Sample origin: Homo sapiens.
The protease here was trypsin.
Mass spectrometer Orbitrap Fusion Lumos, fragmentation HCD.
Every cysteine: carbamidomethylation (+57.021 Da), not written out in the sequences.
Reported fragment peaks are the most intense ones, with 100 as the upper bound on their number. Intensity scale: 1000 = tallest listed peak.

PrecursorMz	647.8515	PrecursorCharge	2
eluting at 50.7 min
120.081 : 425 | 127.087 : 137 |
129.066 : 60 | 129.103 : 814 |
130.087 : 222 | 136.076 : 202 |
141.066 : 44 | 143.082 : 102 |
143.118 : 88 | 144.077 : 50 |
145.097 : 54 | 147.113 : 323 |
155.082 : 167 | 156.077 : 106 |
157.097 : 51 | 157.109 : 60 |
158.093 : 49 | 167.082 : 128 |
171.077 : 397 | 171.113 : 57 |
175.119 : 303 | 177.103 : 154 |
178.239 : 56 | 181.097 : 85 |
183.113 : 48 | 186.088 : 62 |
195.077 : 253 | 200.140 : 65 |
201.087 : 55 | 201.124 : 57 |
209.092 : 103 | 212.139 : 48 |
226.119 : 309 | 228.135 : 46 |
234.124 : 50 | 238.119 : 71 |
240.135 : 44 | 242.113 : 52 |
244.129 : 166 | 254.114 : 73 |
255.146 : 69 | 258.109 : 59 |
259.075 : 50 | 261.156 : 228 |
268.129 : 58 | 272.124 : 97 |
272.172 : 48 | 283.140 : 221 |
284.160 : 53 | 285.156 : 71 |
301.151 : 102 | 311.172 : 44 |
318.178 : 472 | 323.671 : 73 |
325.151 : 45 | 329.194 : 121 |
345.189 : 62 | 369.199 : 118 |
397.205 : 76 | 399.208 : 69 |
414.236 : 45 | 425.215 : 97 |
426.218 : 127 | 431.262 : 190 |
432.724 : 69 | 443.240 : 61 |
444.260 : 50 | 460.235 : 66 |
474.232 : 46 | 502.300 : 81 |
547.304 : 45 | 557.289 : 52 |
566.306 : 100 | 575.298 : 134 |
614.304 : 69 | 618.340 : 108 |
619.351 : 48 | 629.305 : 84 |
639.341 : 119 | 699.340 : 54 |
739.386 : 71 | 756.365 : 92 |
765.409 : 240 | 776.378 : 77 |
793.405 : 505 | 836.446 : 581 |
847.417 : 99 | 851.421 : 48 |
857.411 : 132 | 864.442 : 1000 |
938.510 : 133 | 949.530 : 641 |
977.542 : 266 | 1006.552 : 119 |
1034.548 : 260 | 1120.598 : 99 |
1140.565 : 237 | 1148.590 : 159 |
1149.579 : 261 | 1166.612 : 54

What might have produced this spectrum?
{"RSSIMAFAIGNK": "99%"}

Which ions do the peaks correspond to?
F immonium	120.08
y1-H2O	129.10
y1-NH3	130.09
y1	147.11
y2-NH3	244.13
y2	261.16
internal-IGN	285.16
y3-NH3	301.15
y3	318.18
b6(2+)	323.67
b7(2+)	397.21
y4-NH3	414.24
y4	431.26
b8(2+)	432.72
b4	444.26
y5	502.30
a5	547.30
b5-H2O	557.29
b5	575.30
b6-NH3	629.31
precursor-NH3(2+)	639.34
a7	765.41
b7-NH3	776.38
b7	793.41
a8	836.45
b8-NH3	847.42
b8	864.44
a10	1006.55
b10	1034.55
a11	1120.60
b11	1148.59

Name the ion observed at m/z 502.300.
m/z 502.300: y5, the last 5 residues (AIGNK), charge 1+.

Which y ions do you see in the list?
y1, y2, y3, y4 and y5.